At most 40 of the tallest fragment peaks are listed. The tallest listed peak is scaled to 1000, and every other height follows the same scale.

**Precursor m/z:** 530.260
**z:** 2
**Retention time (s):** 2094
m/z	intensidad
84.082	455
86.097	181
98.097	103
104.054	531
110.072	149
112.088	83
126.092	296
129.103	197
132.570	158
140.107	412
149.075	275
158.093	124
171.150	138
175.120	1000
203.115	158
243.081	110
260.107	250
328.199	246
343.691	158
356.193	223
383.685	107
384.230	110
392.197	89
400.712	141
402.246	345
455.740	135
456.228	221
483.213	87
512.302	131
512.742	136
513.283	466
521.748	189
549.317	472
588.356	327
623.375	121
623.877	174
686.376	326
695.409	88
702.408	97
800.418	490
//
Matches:
1. MQNHFGAVR: secure
Share of listed intensity explained: 52%
Cleavages seen: 5 of 8
Source protein: Nucleoporin p54 (NUP54, Q7Z3B4)
Protein positions: 440-448
Species: Homo sapiens
Order taken from the database: M1-Q2, G6-V8
Peak annotations:
175.120 y1+
104.054 imm M
800.418 y7+
549.317 y5+
402.246 y4+
686.376 y6+
260.107 b2+
328.199 y3-NH3+
456.228 y8-NH3++
521.748 prec-NH3++
343.691 y6++
110.072 imm H
400.712 y7++
158.093 y1-NH3+
243.081 b2-NH3+
392.197 y7-NH3++
112.088 imm R-NH3

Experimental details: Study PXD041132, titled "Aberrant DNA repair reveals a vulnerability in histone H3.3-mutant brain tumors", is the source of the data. Species sampled: Homo sapiens. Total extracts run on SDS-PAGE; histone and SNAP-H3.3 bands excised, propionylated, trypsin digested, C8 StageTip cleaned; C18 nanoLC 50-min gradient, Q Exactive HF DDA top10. Recorded for this sample: strain: U2OS; material: cells (histone gel bands from total extract). Proteins were cut into peptides with trypsin. Instrument = Q Exactive HF; fragmentation = HCD.